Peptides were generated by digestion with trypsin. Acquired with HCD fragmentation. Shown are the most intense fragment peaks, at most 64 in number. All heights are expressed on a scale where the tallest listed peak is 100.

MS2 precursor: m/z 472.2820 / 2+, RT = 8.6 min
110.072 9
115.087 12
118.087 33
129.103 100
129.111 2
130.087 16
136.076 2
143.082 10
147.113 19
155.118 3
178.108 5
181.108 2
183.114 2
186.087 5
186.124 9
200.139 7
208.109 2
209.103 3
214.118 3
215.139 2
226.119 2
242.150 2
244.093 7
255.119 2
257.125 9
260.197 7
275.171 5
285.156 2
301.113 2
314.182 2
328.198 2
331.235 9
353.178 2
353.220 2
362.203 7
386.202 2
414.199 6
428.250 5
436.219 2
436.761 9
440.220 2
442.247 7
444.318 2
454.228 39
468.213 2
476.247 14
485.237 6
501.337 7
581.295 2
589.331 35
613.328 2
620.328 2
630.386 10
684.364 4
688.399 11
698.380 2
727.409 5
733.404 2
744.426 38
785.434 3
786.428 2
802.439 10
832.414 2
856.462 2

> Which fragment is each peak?
147.113 -> y1+, 260.197 -> y2+, 331.235 -> y3+, 444.318 -> y4+, 501.337 -> y5+, 630.386 -> y6+, 744.426 -> y7+, 436.761 -> y8++, 200.139 -> b2+, 314.182 -> b3+, 613.328 -> b6+, 684.364 -> b7+, 129.103 -> y1-H2O+, 130.087 -> y1-NH3+, 727.409 -> y7-NH3+, 428.250 -> y8-NH3++, 183.114 -> b2-NH3+, 242.150 -> int(GLA), 301.113 -> int(NEG), 414.199 -> int(NEGL)

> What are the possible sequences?
AKNEGLALK
P(correct): 99%
Other candidates: -
Probable co-eluting peptide: AANVLNSGAK [z=2] - 143.082 -> b2+, 257.125 -> b3+, 275.171 -> y3+, 362.203 -> y4+, 476.247 -> y5+, 589.331 -> y6+, 688.399 -> y7+, 802.439 -> y8+